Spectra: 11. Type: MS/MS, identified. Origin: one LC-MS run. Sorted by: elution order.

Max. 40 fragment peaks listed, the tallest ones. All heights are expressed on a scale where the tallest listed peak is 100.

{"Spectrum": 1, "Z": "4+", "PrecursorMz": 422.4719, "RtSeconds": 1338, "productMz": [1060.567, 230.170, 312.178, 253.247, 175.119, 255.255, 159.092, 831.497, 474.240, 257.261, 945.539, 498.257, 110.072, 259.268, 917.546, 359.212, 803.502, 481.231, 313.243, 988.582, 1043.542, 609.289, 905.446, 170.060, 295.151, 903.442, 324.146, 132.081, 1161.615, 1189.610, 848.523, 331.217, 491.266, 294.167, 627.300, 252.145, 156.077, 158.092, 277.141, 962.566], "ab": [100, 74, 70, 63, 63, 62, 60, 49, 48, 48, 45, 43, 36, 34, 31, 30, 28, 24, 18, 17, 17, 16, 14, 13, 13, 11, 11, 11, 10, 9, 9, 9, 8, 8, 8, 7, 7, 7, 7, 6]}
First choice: [TMT6plex]-EDK[TMT6plex]NDEWHR
Certainty: very strong, 99%
PTMs: a TMT 6/10/11-plex tag on the N-terminus and a TMT 6/10/11-plex tag on K3
Chemical formula: C67[13C]8H113N19[15N]2O23
Peaks accounted for: y1 at 175.119 | y2 at 312.178 | y3 at 498.257 | y4 at 627.300 | b1 at 359.212 | b2 at 474.240 | b3 at 831.497 | b4 at 945.539 | b5 at 1060.567 | b6 at 1189.610 | y1-NH3 at 158.092 | y2-H2O at 294.167 | y2-NH3 at 295.151 | y3-NH3 at 481.231 | y4-H2O at 609.289 | b5-NH3 at 1043.542 | a1 at 331.217 | a3 at 803.502 | a4 at 917.546 | a6 at 1161.615 | internal-WH at 324.146 | imm H at 110.072 | imm W at 159.092 | whole tag at 230.170

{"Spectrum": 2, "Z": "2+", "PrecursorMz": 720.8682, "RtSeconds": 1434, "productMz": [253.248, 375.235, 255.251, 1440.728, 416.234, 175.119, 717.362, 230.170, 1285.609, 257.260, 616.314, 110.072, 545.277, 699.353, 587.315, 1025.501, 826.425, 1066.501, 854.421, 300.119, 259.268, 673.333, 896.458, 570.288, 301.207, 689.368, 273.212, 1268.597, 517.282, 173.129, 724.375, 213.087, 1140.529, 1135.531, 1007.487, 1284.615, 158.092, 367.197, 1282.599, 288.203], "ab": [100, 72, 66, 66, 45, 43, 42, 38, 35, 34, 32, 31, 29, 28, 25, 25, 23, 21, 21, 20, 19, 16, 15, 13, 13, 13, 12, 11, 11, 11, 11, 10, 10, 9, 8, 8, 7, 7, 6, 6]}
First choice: [TMT6plex]-ADEATHPDSLR
Certainty: very strong, 99%
PTMs: a TMT 6/10/11-plex tag on the N-terminus
Chemical formula: C57[13C]4H98N17[15N]O22
Peaks accounted for: y1 at 175.119 | y2 at 288.203 | y3 at 375.235 | y5 at 587.315 | y6 at 724.375 | y8 at 896.458 | y9 at 1025.501 | y10 at 1140.529 | b1 at 301.207 | b2 at 416.234 | b3 at 545.277 | b4 at 616.314 | b5 at 717.362 | b6 at 854.421 | b8 at 1066.501 | y1-NH3 at 158.092 | y5-NH3 at 570.288 | y9-H2O at 1007.487 | b5-H2O at 699.353 | b9-H2O at 1135.531 | a1 at 273.212 | a3 at 517.282 | a5 at 689.368 | a6 at 826.425 | p at 1440.728 | internal-PD at 213.087 | internal-PDS at 300.119 | imm H at 110.072 | whole tag at 230.170

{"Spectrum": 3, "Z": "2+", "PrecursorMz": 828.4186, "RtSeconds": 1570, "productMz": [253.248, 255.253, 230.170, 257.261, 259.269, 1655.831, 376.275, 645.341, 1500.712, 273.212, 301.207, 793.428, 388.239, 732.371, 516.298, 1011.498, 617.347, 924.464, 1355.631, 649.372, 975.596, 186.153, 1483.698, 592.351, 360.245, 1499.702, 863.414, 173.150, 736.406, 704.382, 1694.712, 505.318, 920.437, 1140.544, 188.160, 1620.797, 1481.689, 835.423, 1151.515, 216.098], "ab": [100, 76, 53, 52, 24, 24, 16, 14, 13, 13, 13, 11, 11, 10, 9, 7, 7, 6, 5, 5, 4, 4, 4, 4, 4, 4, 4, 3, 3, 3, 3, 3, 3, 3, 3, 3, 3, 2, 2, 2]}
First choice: [TMT6plex]-ASQESMGSGSEK[TMT6plex]
Certainty: very strong, 99%
PTMs: a TMT 6/10/11-plex tag on the N-terminus and a TMT 6/10/11-plex tag on K12
Chemical formula: C61[13C]8H116N16[15N]2O26S
Peaks accounted for: y1 at 376.275 | y2 at 505.318 | y3 at 592.351 | y4 at 649.372 | y5 at 736.406 | y6 at 793.428 | y7 at 924.464 | y8 at 1011.498 | y9 at 1140.544 | y11 at 1355.631 | b1 at 301.207 | b2 at 388.239 | b3 at 516.298 | b4 at 645.341 | b5 at 732.371 | b6 at 863.414 | b7 at 920.437 | b10 at 1151.515 | a1 at 273.212 | a2 at 360.245 | a4 at 617.347 | a5 at 704.382 | a6 at 835.423 | p at 1655.831 | whole tag at 230.170

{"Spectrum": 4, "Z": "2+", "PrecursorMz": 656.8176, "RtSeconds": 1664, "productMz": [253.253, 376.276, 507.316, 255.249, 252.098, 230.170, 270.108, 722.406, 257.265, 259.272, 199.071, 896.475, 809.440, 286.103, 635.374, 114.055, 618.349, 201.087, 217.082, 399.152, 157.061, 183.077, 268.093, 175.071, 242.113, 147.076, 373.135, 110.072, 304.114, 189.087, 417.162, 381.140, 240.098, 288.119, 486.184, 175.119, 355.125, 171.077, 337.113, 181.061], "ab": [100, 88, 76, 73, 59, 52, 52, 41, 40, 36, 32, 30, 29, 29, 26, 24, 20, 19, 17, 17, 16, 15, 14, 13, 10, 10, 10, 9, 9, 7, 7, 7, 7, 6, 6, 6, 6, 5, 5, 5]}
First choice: [Acetyl]-ASSESSSQMK[TMT6plex]
Certainty: very strong, 99%
PTMs: acetylation on the N-terminus and a TMT 6/10/11-plex tag on K10
Chemical formula: C49[13C]4H90N13[15N]O22S
Peaks accounted for: y1 at 376.276 | y2 at 507.316 | y3 at 635.374 | y4 at 722.406 | y5 at 809.440 | y6 at 896.475 | b1 at 114.055 | b2 at 201.087 | b3 at 288.119 | b4 at 417.162 | y3-NH3 at 618.349 | b2-H2O at 183.077 | b3-H2O at 270.108 | b4-H2O at 399.152 | b5-H2O at 486.184 | internal-SS-CO at 147.076 | internal-SS-H2O at 157.061 | internal-SS at 175.071 | internal-SE-CO at 189.087 | internal-SE-H2O at 199.071 | internal-SE at 217.082 | internal-SSE-H2O at 286.103 | internal-SSE at 304.114 | whole tag at 230.170

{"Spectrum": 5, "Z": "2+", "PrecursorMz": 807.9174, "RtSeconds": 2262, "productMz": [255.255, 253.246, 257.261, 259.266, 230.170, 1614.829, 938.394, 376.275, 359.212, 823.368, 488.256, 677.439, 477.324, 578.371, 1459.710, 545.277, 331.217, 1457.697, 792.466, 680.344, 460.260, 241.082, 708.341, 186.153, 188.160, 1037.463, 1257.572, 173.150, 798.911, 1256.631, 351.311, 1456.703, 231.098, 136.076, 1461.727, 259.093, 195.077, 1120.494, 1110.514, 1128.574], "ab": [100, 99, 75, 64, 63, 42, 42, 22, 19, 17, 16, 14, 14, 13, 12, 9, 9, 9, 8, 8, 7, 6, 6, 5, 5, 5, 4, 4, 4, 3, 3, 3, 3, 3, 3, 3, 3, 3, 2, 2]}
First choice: [TMT6plex]-EEGYDDVTTK[TMT6plex]
Certainty: very strong, 99%
PTMs: a TMT 6/10/11-plex tag on the N-terminus and a TMT 6/10/11-plex tag on K10
Chemical formula: C64[13C]8H113N13[15N]2O26
Peaks accounted for: y1 at 376.275 | y2 at 477.324 | y3 at 578.371 | y4 at 677.439 | y5 at 792.466 | y9 at 1256.631 | b1 at 359.212 | b2 at 488.256 | b3 at 545.277 | b4 at 708.341 | b5 at 823.368 | b6 at 938.394 | b7 at 1037.463 | b8-H2O at 1120.494 | a1 at 331.217 | a2 at 460.260 | a4 at 680.344 | p-H2O++ at 798.911 | p at 1614.829 | imm Y at 136.076 | whole tag at 230.170

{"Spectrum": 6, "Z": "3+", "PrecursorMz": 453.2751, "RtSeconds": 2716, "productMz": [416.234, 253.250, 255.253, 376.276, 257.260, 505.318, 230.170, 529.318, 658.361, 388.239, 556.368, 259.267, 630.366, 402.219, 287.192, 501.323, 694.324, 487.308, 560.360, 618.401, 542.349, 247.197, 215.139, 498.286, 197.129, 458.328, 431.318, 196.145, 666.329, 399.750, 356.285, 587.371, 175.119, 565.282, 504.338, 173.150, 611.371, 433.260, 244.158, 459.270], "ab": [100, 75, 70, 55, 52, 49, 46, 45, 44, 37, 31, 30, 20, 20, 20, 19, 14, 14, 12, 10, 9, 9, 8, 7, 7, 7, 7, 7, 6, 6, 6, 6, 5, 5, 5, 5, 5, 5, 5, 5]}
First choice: [TMT6plex]-GPGVAELEK[TMT6plex]
Certainty: strong, 90%
PTMs: a TMT 6/10/11-plex tag on the N-terminus and a TMT 6/10/11-plex tag on K9
Chemical formula: C55[13C]8H106N12[15N]2O18
Peaks accounted for: y1 at 376.276 | y2 at 505.318 | y3 at 618.401 | b1 at 287.192 | b5 at 611.371 | y2-H2O at 487.308 | y2-H2O++ at 244.158 | whole tag at 230.170

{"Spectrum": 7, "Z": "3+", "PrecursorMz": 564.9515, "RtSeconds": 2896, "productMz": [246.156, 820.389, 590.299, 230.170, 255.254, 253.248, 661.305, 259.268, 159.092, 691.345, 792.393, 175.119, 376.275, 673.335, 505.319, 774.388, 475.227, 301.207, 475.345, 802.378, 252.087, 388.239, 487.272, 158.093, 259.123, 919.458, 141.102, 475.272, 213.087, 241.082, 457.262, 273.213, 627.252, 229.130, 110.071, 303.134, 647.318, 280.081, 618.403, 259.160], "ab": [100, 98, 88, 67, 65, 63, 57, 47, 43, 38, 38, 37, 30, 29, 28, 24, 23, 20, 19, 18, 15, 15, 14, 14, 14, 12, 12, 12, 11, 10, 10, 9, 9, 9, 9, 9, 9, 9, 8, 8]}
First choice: [TMT6plex]-ASSDTEVLWNDAR
Certainty: very strong, 99%
PTMs: a TMT 6/10/11-plex tag on the N-terminus
Chemical formula: C69[13C]4H114N19[15N]O26
Peaks accounted for: y1 at 175.119 | y2 at 246.156 | y4 at 475.227 | y5 at 661.305 | y6 at 774.388 | b1 at 301.207 | b2 at 388.239 | b3 at 475.272 | b4 at 590.299 | b5 at 691.345 | b6 at 820.389 | b7 at 919.458 | y1-NH3 at 158.093 | y2-NH3 at 229.130 | b3-H2O at 457.262 | b5-H2O at 673.335 | b6-H2O at 802.378 | a1 at 273.213 | a6 at 792.393 | imm W at 159.092 | whole tag at 230.170

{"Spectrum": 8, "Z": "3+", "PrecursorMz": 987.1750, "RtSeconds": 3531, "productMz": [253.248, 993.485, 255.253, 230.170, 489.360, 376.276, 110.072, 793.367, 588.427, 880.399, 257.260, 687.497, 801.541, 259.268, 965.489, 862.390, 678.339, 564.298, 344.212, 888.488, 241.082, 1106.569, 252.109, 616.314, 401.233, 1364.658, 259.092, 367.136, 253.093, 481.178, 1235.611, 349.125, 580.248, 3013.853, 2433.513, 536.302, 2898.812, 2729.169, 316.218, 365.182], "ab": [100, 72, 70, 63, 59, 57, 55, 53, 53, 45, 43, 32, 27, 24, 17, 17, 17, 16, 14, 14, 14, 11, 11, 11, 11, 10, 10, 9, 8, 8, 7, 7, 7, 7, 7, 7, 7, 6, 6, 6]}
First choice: [TMT6plex]-NGYNDSLIEEEEGINDHNVVLK[TMT6plex]
Certainty: very strong, 99%
PTMs: a TMT 6/10/11-plex tag on the N-terminus and a TMT 6/10/11-plex tag on K22
Chemical formula: C122[13C]8H205N31[15N]2O45
Peaks accounted for: y1 at 376.276 | y2 at 489.360 | y3 at 588.427 | y4 at 687.497 | y5 at 801.541 | b1 at 344.212 | b2 at 401.233 | b3 at 564.298 | b4 at 678.339 | b5 at 793.367 | b6 at 880.399 | b7 at 993.485 | b8 at 1106.569 | b9 at 1235.611 | b10 at 1364.658 | b6-H2O at 862.390 | a1 at 316.218 | a3 at 536.302 | a7 at 965.489 | internal-EE-H2O at 241.082 | internal-HN at 252.109 | internal-DH at 253.093 | internal-EE at 259.092 | internal-NDH at 367.136 | internal-NDHN at 481.178 | imm H at 110.072 | whole tag at 230.170

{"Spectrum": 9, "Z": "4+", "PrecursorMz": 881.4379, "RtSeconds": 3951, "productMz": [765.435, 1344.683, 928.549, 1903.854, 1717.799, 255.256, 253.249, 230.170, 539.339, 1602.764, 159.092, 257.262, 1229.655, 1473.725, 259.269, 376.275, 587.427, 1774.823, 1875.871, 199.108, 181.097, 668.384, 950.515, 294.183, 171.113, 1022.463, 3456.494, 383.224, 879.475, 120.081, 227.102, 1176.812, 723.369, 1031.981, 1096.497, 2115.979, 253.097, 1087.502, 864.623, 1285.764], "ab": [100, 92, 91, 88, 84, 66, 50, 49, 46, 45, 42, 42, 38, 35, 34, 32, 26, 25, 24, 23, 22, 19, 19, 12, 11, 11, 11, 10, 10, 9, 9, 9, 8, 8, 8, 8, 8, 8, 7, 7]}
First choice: [TMT6plex]-K[TMT6plex]PEDWDDEEDGEWTAPTIANPEYK[TMT6plex]
Certainty: very strong, 99%
PTMs: a TMT 6/10/11-plex tag on the N-terminus, a TMT 6/10/11-plex tag on K1 and a TMT 6/10/11-plex tag on K24
Chemical formula: C149[13C]12H235N32[15N]3O53
Peaks accounted for: y1 at 376.275 | y2 at 539.339 | y3 at 668.384 | y4 at 765.435 | y4++ at 383.224 | y5 at 879.475 | y6 at 950.515 | b1 at 587.427 | b4 at 928.549 | b6 at 1229.655 | b7 at 1344.683 | b8 at 1473.725 | b9 at 1602.764 | b10 at 1717.799 | b11 at 1774.823 | b12 at 1903.854 | a12 at 1875.871 | internal-PT-CO at 171.113 | internal-PT-H2O at 181.097 | internal-PT at 199.108 | internal-PE at 227.102 | imm W at 159.092 | whole tag at 230.170

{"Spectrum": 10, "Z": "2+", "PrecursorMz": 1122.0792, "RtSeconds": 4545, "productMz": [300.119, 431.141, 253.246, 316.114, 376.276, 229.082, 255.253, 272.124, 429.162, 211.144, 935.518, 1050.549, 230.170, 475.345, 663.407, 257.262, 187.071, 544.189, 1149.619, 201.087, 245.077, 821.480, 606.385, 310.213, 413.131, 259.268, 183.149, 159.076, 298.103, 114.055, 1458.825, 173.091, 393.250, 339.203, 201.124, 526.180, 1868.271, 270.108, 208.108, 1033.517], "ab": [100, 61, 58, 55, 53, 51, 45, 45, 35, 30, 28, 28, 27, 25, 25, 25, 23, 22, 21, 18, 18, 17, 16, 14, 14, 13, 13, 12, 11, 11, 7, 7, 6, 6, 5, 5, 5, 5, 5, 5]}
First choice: [Acetyl]-ADAEDIQPLVVDNGTGMVK[TMT6plex]
Certainty: very strong, 99%
PTMs: acetylation on the N-terminus and a TMT 6/10/11-plex tag on K19
Chemical formula: C93[13C]4H160N23[15N]O34S
Peaks accounted for: y1 at 376.276 | y2 at 475.345 | y3 at 606.385 | y4 at 663.407 | y6 at 821.480 | y7 at 935.518 | y8 at 1050.549 | y9 at 1149.619 | y12 at 1458.825 | b1 at 114.055 | b2 at 229.082 | b3 at 300.119 | b4 at 429.162 | b5 at 544.189 | y8-NH3 at 1033.517 | b5-H2O at 526.180 | a2 at 201.087 | a3 at 272.124 | internal-GT at 159.076 | internal-PL-CO at 183.149 | internal-DA at 187.071 | internal-PL at 211.144 | internal-ED at 245.077 | internal-DAE-H2O at 298.103 | internal-PLV at 310.213 | internal-DAE at 316.114 | internal-IQP at 339.203 | internal-DAED at 431.141 | whole tag at 230.170

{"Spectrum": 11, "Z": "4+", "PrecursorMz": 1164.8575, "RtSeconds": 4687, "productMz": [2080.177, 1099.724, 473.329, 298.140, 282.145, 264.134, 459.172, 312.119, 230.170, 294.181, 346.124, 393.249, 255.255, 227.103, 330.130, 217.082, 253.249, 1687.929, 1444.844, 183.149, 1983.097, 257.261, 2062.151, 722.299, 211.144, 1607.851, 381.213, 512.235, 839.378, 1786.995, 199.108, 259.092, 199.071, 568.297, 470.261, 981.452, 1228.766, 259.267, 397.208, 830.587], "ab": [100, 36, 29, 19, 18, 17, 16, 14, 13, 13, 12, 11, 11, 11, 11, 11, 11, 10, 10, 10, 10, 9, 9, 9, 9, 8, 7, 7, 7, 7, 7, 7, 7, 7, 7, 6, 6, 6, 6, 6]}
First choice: [Acetyl]-ASEEPTTVAVEQPIVEEPEAVDTLPPVVNESEEPTAK[TMT6plex]PK[TMT6plex]
Certainty: strong, 90%
PTMs: acetylation on the N-terminus, a TMT 6/10/11-plex tag on K37 and a TMT 6/10/11-plex tag on K39
Chemical formula: C199[13C]8H333N45[15N]2O73
Peaks accounted for: y2 at 473.329 | y3 at 830.587 | y6 at 1099.724 | y7 at 1228.766 | y9 at 1444.844 | y11 at 1687.929 | y12 at 1786.995 | y15 at 2080.177 | b3 at 330.130 | b4 at 459.172 | y15-H2O at 2062.151 | b3-H2O at 312.119 | b8-H2O at 839.378 | internal-PI-CO at 183.149 | internal-SE-H2O at 199.071 | internal-PT at 199.108 | internal-PI at 211.144 | internal-SE at 217.082 | internal-EP at 227.103 | internal-EE at 259.092 | internal-PPV at 294.181 | internal-PEA at 298.140 | internal-SEE at 346.124 | internal-PPVV at 393.249 | internal-PEAV at 397.208 | internal-PTTVA at 470.261 | internal-PEAVD at 512.235 | internal-PIVEE at 568.297 | whole tag at 230.170

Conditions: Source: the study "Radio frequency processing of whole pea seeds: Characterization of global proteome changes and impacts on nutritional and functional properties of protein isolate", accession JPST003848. Species: Lathyrus oleraceus subsp. oleraceus. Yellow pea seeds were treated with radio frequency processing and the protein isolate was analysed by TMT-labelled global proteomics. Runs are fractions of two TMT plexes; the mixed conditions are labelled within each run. Conditions of this sample: material: seed protein isolate. The protein sample was treated with trypsin for digestion. The measurements were made on Q Exactive.